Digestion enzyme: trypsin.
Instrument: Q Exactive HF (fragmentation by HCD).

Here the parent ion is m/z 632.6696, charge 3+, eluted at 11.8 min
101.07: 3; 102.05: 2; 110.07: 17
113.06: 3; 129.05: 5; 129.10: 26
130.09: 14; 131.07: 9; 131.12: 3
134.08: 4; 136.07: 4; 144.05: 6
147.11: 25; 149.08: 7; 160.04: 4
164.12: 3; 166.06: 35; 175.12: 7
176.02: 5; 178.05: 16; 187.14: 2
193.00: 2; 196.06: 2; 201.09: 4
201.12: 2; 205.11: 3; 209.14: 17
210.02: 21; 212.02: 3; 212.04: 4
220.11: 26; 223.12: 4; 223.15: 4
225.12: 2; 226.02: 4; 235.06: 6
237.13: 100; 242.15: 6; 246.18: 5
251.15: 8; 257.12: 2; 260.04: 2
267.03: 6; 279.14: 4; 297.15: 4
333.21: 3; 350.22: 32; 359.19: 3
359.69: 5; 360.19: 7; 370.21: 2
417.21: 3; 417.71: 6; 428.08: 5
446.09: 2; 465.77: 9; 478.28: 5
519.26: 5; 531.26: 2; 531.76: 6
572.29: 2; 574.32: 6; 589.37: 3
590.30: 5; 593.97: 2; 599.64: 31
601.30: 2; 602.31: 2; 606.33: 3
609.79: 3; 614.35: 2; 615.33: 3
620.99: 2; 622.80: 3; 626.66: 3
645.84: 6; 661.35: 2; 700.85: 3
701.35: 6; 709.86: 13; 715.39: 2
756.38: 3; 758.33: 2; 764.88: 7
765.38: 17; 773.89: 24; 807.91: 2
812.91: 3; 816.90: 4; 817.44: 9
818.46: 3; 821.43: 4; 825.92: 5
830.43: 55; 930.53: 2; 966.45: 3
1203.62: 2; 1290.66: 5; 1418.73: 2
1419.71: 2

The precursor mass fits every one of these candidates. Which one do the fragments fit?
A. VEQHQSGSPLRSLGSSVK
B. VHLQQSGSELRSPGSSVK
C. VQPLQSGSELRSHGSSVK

VHLQQSGSELRSPGSSVK, listed as B. Matched b and y ions by option: 5 for A, 22 for B and 6 for C.

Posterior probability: 0.99
Identified fragments: 101.07: immonium Q | 102.05: immonium E | 110.07: immonium H | 129.10: y1-H2O+ | 130.09: y1-NH3+ | 147.11: y1+ | 209.14: a2+ | 223.15: internal-HL-CO | 237.13: b2+ | 242.15: internal-LQ | 246.18: y2+ | 251.15: internal-HL | 257.12: internal-QQ | 333.21: y3+ | 350.22: b3+ | 370.21: internal-LQQ | 465.77: y9++ | 478.28: b4+ | 531.26: b10-H2O++ | 531.76: b10-NH3++ | 574.32: y6+ | 599.64: y17+++ | 602.31: y12++ | 606.33: b5+ | 626.66: precursor-H2O+++ | 645.84: y13++ | 661.35: y7+ | 700.85: y14-H2O++ | 701.35: b13-H2O++ | 709.86: y14++ | 764.88: y15-H2O++ | 765.38: y15-NH3++ | 773.89: y15++ | 816.90: b16-H2O++ | 817.44: y8+ | 821.43: y16-H2O++ | 825.92: b16++ | 830.43: y16++ | 930.53: y9+ | 966.45: b9+ | 1203.62: y12+ | 1290.66: y13+ | 1418.73: y14+